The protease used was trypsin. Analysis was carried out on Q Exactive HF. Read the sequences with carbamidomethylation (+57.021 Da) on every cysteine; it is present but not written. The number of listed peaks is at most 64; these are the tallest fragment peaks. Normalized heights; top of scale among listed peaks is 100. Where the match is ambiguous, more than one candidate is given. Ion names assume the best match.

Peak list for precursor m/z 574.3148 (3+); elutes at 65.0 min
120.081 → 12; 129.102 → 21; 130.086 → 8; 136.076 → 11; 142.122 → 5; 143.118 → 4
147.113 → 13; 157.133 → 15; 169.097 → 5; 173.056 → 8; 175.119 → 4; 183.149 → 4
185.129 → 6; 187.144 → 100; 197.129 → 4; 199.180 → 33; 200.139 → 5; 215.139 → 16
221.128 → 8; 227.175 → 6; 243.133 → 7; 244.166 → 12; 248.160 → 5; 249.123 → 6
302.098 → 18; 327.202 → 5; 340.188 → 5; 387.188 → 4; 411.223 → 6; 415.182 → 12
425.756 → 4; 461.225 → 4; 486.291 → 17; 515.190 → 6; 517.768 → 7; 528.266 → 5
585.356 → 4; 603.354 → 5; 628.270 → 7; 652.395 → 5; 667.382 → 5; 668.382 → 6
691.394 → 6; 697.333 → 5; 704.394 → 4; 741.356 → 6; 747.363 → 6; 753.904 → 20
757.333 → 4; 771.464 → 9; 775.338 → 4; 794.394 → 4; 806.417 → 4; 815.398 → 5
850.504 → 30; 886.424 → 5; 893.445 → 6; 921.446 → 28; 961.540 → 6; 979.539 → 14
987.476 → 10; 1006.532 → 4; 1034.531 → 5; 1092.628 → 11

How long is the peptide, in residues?
Its length is 15 residues.

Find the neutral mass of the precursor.
A neutral mass of 1719.923 Da follows from (m/z − 1.00728) × 3.

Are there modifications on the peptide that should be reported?
Nope.

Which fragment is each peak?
[(147.113, "y1+"), (248.160, "y2+"), (411.223, "y3+"), (652.395, "y5+"), (850.504, "y7+"), (425.756, "y7++"), (979.539, "y8+"), (1092.628, "y9+"), (603.354, "y10++"), (753.904, "y13++"), (215.139, "b2+"), (387.188, "b4+"), (129.102, "y1-H2O+"), (130.086, "y1-NH3+"), (961.540, "y8-H2O+"), (197.129, "b2-H2O+"), (187.144, "a2+"), (244.166, "a3+"), (173.056, "internal GD"), (199.180, "internal LL-CO"), (227.175, "internal LL"), (243.133, "internal EL"), (302.098, "internal GDE"), (327.202, "internal PTK"), (340.188, "internal LEP"), (415.182, "internal IGDE"), (704.394, "internal PTKIYT"), (136.076, "imm(Y)")]

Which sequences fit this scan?
TIGDELLEPTKIYTK
Assignment confidence: confident

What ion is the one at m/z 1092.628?
The annotation at m/z 1092.628 is y9+, which stands for the last 9 residues (LEPTKIYTK), charge 1+.

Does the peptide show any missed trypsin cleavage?
missed=1; after K11.